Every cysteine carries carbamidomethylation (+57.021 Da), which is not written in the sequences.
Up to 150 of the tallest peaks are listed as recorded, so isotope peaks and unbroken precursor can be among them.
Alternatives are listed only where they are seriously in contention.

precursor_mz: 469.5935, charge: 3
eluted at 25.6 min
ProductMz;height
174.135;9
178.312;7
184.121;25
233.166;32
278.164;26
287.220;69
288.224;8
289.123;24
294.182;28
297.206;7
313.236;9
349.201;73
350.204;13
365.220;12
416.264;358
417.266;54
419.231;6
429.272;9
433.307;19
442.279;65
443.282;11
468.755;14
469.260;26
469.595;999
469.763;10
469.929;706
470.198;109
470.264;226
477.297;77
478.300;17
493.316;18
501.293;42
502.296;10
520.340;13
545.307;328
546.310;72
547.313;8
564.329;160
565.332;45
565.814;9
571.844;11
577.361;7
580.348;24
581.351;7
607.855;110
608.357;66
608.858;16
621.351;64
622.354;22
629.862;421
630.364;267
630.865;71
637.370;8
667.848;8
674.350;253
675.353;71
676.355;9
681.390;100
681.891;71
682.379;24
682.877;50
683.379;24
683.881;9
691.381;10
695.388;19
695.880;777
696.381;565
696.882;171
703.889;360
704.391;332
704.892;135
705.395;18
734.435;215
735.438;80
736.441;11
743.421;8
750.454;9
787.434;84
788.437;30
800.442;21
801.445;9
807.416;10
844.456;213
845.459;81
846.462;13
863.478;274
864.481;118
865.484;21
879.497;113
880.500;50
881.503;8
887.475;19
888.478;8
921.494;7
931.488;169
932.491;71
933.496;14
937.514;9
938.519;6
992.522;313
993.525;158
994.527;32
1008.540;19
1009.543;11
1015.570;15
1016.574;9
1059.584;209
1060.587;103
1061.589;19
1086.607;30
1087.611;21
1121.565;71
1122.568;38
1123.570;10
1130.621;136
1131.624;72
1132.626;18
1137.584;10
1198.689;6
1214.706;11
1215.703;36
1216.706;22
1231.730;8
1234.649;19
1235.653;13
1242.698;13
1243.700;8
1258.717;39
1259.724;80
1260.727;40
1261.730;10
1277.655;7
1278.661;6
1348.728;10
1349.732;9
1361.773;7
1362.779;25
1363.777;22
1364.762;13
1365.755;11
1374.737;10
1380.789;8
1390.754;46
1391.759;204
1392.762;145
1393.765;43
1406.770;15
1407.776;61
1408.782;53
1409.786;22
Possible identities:
* RIEEELGSKAKF | 99%
Modified residues: none
Calculated mass: 1405.7565 Da
Mass error: +1.5 ppm
Bond coverage: 11 of 11
Peak labels:
  174.135 c1
  278.164 z2
  287.220 c2
  288.224 c2 M+1
  294.182 y2
  349.201 z3
  350.204 z3 M+1
  365.220 y3
  416.264 c3
  417.266 c3 M+1
  469.595 precursor 3+
  469.929 precursor 3+ M+1
  470.264 precursor 3+ M+2
  477.297 z4
  478.300 z4 M+1
  493.316 y4
  545.307 c4
  546.310 c4 M+1
  547.313 c4 M+2
  564.329 z5
  565.332 z5 M+1
  565.814 c10 2+
  580.348 y5
  581.351 y5 M+1
  621.351 z6
  622.354 z6+H
  629.862 c11 2+
  630.364 c11 2+ M+1
  630.865 c11 2+ M+2
  637.370 y6
  674.350 c5
  675.353 c5 M+1
  676.355 c5 M+2
  703.889 precursor 2+
  704.391 precursor 2+ M+1
  704.892 precursor 2+ M+2
  705.395 precursor 2+ M+3
  734.435 z7
  735.438 z7+H
  736.441 z7+H M+1
  750.454 y7
  787.434 c6
  788.437 c6 M+1
  844.456 c7
  845.459 c7 M+1
  846.462 c7 M+2
  863.478 z8
  864.481 z8+H
  865.484 z8+H M+1
  879.497 y8
  880.500 y8 M+1
  881.503 y8 M+2
  931.488 c8
  932.491 c8 M+1
  933.496 c8 M+2
  992.522 z9
  993.525 z9+H
  994.527 z9+H M+1
  1008.540 y9
  1009.543 y9 M+1
  1059.584 c9
  1060.587 c9 M+1
  1061.589 c9 M+2
  1121.565 z10
  1122.568 z10+H
  1123.570 z10+H M+1
  1130.621 c10
  1131.624 c10 M+1
  1132.626 c10 M+2
  1137.584 y10
  1234.649 z11
  1235.653 z11+H
  1258.717 c11
  1406.770 precursor

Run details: The material is from Homo sapiens. Immunoprecipitation with anti-THP+EHP antibody; urea denaturation, TCEP reduction, chloroacetamide alkylation, PNGase F deglycosylation, trypsin/LysC or chymotrypsin digestion, C18 cleanup; Orbitrap Fusion Lumos (CID or EThcD) or Exploris 480 with FAIMS. Sample conditions: method: Orbitrap Fusion Lumos, chymotrypsin digest, EThcD. The digesting enzyme was chymotrypsin. Fragmentation: EThcD.